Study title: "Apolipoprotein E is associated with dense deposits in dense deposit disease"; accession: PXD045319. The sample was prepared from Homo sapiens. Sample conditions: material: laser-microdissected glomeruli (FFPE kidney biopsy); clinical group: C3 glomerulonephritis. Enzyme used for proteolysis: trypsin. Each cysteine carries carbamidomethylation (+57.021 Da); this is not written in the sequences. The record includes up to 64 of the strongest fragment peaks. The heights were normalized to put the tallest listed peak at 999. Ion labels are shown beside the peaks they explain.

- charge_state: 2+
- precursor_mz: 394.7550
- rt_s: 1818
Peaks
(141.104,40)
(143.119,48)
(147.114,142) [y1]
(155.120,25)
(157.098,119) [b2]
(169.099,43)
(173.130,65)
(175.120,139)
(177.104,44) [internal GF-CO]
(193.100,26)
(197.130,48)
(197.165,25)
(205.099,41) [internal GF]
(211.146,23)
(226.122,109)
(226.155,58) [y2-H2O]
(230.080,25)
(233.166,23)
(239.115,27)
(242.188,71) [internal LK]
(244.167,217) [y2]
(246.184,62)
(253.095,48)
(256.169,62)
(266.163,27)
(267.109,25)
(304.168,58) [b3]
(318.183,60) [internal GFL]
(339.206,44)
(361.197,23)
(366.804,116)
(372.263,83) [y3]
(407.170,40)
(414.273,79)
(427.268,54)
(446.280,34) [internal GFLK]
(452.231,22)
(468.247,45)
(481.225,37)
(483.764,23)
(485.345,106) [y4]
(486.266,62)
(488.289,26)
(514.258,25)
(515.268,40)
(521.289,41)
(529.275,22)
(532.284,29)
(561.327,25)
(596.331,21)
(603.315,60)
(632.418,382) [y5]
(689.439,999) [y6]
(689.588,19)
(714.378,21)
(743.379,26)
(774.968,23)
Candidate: VGFLKPK, 99%
PTMs: none | Error: -0.2 ppm | Cleavages seen: 6 of 6